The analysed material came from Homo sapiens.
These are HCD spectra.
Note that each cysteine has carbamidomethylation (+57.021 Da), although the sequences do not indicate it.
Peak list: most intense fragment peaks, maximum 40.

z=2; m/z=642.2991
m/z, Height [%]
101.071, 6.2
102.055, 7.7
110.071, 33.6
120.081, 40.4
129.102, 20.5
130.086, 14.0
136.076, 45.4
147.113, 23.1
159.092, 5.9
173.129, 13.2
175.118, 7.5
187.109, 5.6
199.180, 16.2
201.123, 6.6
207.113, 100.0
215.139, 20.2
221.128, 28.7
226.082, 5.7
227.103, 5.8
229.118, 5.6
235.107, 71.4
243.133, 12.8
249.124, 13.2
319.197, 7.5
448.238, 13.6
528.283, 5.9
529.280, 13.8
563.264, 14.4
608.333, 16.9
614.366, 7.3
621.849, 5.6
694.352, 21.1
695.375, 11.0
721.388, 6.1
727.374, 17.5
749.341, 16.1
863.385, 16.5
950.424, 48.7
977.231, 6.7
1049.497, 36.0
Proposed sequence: SFVSNWDEATK
Chance of being right: 99%
Modifications: none | Molecular formula: C57H82N14O20 | Error: +0.5 ppm | Share of listed intensity explained: 57% | Protein match: Ribosomal L1 domain-containing protein 1 (RSL1D1, O76021) | Taxon: Homo sapiens | Order not fixed by the main ion series: S1-F2, A9-T10
Labelled peaks: 207.11 a2, 235.11 b2, 950.42 y8, 120.08 Imm-F, 1049.50 y9, 147.11 y1, 129.10 y1-H2O, 863.39 y7, 749.34 y6, 563.26 y5, 130.09 y1-NH3, 448.24 y4, 102.06 Imm-E, 319.20 y3, 159.09 Imm-W, 187.11 internal VS